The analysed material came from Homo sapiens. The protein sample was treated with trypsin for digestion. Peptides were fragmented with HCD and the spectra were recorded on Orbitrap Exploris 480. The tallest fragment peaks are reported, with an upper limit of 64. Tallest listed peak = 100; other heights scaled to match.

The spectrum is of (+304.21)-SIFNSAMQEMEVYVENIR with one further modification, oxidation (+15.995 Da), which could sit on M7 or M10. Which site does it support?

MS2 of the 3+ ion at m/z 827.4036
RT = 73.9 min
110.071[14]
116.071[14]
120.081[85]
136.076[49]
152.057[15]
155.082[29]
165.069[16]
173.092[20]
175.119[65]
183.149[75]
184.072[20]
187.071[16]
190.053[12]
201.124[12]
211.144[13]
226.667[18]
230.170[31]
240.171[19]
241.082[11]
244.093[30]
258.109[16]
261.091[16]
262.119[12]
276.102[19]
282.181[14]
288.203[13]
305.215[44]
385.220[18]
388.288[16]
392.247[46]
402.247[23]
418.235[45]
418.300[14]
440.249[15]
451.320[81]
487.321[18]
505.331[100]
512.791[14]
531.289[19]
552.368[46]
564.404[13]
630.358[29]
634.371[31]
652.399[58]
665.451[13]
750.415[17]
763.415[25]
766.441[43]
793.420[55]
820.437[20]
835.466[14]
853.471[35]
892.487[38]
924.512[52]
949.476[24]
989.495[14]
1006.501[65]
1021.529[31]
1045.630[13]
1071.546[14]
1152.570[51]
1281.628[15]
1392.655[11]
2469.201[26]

Site = M7; peptide = (+304.21)-SIFNSAM(+15.99)QEMEVYVENIR. With the modification on M7 there is a fit to b7 at 1071.546 and y9 at 1152.570; with it on M10 there is not.

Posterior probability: 99%
Fragment assignments:
120.081: Imm-F
136.076: Imm-Y
175.119: y1
244.093: internal EN
258.109: internal QE
261.091: internal EM
262.119: internal FN
276.102: internal M(+15.99)Q
288.203: y2
305.215: intact tag
385.220: y3-NH3
392.247: b1
402.247: y3
487.321: b2-H2O
505.331: b2
531.289: y4
630.358: y5
652.399: b3
766.441: b4
793.420: y6
835.466: b5-H2O
853.471: b5
892.487: y7
924.512: b6
1021.529: y8
1071.546: b7
1152.570: y9
1392.655: y11-NH3